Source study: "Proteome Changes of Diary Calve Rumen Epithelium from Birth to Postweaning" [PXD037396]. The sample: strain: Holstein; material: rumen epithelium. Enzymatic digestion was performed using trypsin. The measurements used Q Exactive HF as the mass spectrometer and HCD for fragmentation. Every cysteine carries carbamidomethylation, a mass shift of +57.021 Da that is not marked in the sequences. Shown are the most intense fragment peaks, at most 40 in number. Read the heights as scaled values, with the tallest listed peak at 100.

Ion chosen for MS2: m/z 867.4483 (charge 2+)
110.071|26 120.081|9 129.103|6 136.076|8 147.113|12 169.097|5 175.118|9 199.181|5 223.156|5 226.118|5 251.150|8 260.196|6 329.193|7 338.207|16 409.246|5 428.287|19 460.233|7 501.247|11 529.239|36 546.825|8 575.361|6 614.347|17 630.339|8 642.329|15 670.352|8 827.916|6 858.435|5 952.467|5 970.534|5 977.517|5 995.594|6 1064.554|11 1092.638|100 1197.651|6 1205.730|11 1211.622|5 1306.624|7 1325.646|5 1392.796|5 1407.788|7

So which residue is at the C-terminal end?
K, lysine.

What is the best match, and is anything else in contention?
[Gln->pyro-Glu]-QLLANFSCNKFPAIK (90%)

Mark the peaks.
147.113 [y1] | 260.196 [y2] | 428.287 [y4] | 575.361 [y5] | 977.517 [y8] | 1064.554 [y9] | 1211.622 [y10] | 338.207 [b3] | 409.246 [b4] | 670.352 [b6] | 1306.624 [b11] | 129.103 [y1-H2O] | 120.081 [F immonium]

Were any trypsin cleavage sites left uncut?
Cleavage did not occur after K10; the total is 1.